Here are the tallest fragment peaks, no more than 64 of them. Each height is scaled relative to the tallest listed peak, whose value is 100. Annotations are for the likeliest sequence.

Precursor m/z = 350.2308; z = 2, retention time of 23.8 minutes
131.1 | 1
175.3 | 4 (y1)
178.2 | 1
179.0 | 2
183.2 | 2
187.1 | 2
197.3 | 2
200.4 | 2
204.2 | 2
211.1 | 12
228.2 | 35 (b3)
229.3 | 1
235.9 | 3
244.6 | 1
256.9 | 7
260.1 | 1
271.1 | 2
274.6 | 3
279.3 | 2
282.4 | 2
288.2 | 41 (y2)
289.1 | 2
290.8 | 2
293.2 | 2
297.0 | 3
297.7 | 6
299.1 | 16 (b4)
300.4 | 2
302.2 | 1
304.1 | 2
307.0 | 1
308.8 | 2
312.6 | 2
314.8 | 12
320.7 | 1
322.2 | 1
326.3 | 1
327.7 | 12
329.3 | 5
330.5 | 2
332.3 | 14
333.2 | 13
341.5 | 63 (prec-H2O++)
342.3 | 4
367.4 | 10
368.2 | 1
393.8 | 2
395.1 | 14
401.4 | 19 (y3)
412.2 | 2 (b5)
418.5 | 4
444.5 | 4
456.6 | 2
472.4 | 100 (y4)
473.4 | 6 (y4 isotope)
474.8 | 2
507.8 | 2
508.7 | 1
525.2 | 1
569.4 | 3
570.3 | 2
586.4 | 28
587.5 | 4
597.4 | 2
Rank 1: GAVALLR - probable, 95%
Modified residues: none
Molecular formula: C31H58N10O8
Calculated monoisotopic mass: 698.4439 Da
Matched intensity: 57%
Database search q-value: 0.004
Taxon: Trypanosoma brucei
Observed mass: 698.447 Da
Residues the ladder does not order: G1-V3

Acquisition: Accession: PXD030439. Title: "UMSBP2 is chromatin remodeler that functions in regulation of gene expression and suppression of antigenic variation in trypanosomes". Species: Trypanosoma brucei. Experimental condition: material: cell lysate; treatment: affinity pull-down with TbUMSBP2 bait; extract: high-salt eluate, SDS-PAGE gel band, tryptic digest. Peptides were generated by digestion with trypsin. Precursors were fragmented using CID; instrument: LTQ Orbitrap. Expect fragment mass errors of up to 0.5 m/z.